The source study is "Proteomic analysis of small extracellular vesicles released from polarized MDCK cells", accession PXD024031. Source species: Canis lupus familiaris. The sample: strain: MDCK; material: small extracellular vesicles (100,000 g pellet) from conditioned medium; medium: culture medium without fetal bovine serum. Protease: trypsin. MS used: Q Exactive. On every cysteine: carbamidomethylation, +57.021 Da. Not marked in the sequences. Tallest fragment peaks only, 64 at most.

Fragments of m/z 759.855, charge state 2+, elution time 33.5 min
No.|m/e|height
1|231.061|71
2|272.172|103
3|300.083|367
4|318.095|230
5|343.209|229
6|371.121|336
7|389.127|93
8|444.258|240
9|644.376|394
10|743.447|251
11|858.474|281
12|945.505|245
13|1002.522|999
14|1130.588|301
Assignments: y2 +PR = 272.172 | y3 +A = 343.209 | y4 +T = 444.258 | y6 +SL = 644.376 | y7 +V = 743.447 | y8 +D = 858.474 | y9 +S = 945.505 | y10 +G = 1002.522 | y11 +Q = 1130.588 | b2 +DD = 231.061 | b3 +S = 318.095 | b4 +A = 389.127 | b3-18 = 300.083 | b4-18 = 371.121
Best candidate: DDSAQGSDVSLTAPR, secure, 99%
Theoretical neutral mass: 1517.6958 Da